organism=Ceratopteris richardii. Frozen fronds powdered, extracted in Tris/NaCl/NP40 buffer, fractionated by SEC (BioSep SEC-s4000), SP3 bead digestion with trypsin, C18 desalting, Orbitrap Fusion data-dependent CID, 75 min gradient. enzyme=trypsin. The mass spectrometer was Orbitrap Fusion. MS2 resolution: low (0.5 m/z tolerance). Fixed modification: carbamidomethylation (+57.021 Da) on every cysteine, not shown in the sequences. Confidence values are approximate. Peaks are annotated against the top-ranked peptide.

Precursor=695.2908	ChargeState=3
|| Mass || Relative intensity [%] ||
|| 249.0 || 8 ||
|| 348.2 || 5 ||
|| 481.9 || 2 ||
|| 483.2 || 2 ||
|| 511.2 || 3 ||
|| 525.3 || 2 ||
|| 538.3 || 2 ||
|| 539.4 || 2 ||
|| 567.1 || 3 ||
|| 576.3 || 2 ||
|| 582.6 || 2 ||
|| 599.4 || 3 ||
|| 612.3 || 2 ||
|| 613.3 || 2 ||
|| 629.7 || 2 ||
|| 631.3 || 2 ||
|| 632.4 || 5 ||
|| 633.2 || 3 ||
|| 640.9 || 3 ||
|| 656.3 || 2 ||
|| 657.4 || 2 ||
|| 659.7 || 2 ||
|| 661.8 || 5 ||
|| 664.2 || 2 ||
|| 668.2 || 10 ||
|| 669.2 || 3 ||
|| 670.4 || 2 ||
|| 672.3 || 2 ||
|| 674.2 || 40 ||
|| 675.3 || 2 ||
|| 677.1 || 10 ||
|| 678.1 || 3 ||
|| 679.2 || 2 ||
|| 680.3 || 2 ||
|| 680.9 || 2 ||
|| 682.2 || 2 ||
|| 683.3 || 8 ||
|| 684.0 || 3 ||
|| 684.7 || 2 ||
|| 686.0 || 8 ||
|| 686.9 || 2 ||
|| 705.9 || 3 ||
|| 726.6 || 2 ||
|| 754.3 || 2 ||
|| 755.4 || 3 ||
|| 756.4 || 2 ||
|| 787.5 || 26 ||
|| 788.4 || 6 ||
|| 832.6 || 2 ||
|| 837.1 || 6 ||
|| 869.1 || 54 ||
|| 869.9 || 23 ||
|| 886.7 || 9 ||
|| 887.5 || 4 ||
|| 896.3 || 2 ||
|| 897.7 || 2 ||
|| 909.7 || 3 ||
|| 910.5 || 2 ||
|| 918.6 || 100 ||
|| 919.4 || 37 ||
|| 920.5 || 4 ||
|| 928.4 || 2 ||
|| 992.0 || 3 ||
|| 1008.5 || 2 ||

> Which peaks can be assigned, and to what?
{"582.6": "y10^2", "632.4": "y11^2 +V", "705.9": "y12^2 +F", "787.5": "y13^2 +Y", "869.1": "y14^2 +Y", "918.6": "y15^2 +V", "992.0": "y16^2 +M(+15.99)", "249.0": "b2 +TM(+15.99)", "348.2": "b3 +V", "511.2": "b4 +Y", "674.2": "b5 +Y", "886.7": "b15-H2O^2", "675.3": "b5 M+1"}

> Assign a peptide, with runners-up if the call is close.
TM(+15.99)VYYFVDASHCNEGM(+15.99)K
Match probability: 99%

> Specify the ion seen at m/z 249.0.
The ion b2 accounts for m/z 249.0: the first 2 residues (TM), charge 1+.

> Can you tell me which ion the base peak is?
The ion observed at m/z 918.6 is y15^2. It represents the last 15 residues (VYYFVDASHCNEGMK), charge 2+.